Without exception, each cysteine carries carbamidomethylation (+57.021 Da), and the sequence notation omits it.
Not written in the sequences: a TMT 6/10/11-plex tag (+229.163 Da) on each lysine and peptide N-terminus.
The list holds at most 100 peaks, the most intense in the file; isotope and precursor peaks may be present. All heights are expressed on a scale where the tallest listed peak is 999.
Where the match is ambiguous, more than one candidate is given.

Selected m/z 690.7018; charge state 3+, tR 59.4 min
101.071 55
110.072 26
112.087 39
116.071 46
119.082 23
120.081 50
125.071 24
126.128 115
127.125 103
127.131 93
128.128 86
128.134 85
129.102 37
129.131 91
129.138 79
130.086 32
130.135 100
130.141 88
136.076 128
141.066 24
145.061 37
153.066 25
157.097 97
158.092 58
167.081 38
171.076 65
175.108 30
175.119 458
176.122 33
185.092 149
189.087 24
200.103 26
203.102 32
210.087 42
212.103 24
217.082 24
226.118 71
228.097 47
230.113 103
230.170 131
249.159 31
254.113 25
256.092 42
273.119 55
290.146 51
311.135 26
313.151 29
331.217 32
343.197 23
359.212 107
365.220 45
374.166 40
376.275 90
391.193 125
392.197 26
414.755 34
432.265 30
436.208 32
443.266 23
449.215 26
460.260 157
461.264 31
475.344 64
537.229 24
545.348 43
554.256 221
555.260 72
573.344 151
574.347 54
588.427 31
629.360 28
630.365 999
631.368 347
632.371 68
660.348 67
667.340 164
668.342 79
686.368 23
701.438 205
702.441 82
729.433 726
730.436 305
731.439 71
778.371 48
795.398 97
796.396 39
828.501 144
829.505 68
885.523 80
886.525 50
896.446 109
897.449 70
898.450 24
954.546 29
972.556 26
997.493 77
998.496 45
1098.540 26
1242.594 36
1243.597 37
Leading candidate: ETLGVVGSTTTQLYTDR
Confidence: 99%
Elemental formula: C86[13C]4H149N22[15N]O32
Calculated mass: 2069.0844 Da
Precursor error: -0.4 ppm
Share of listed intensity explained: 88%
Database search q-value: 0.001
Observed mass: 2069.084 Da
Specificity: one end was not made by the enzyme
Residues the ladder does not order: none
Assigned peaks: 175.119 = y1 | 290.146 = y2 | 391.193 = y3 | 554.256 = y4 | 667.340 = y5 | 795.398 = y6 | 896.446 = y7 | 997.493 = y8 | 1098.540 = y9 | 1242.594 = y11 | 359.212 = b1 | 460.260 = b2 | 573.344 = b3 | 630.365 = b4 | 729.433 = b5 | 828.501 = b6 | 885.523 = b7 | 972.556 = b8 | 158.092 = y1-NH3 | 273.119 = y2-NH3 | 374.166 = y3-NH3 | 537.229 = y4-NH3 | 778.371 = y6-NH3 | 954.546 = b8-H2O | 331.217 = a1 | 432.265 = a2 | 545.348 = a3 | 701.438 = a5 | 129.102 = internal GV-CO | 145.061 = internal GS | 157.097 = internal GV | 171.076 = internal ST-H2O | 175.108 = internal TT-CO | 185.092 = internal TT-H2O | 189.087 = internal ST | 203.102 = internal TT | 212.103 = internal TQ-H2O | 217.082 = internal TD | 230.113 = internal TQ | 343.197 = internal TQL | 101.071 = Imm-Q | 112.087 = Imm-R-NH3 | 136.076 = Imm-Y | 230.170 = tag ion | 126.128 = tag reporter | 127.125 = tag reporter | 127.131 = tag reporter | 128.128 = tag reporter | 128.134 = tag reporter | 129.131 = tag reporter | 129.138 = tag reporter | 130.135 = tag reporter | 130.141 = tag reporter | 176.122 = y1 13C | 392.197 = y3 13C | 461.264 = b2 13C | 555.260 = y4 13C | 574.347 = b3 13C | 631.368 = b4 13C | 632.371 = b4 13C2 | 668.342 = y5 13C | 702.441 = a5 13C | 730.436 = b5 13C | 731.439 = b5 13C2 | 796.396 = y6 13C | 829.505 = b6 13C | 886.525 = b7 13C | 897.449 = y7 13C | 898.450 = y7 13C2 | 998.496 = y8 13C | 1243.597 = y11 13C

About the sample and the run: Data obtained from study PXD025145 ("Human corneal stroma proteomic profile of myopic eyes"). Sample species: Homo sapiens. Recorded for this sample: run type: fraction series; material: corneal stroma tissue (surgical lenticule); clinical group: myopia; tmt channels: low myopia (3 pools) and high myopia (3 pools); fraction: fraction 5. enzyme=trypsin. MS2 spectra: HCD, acquired on Q Exactive.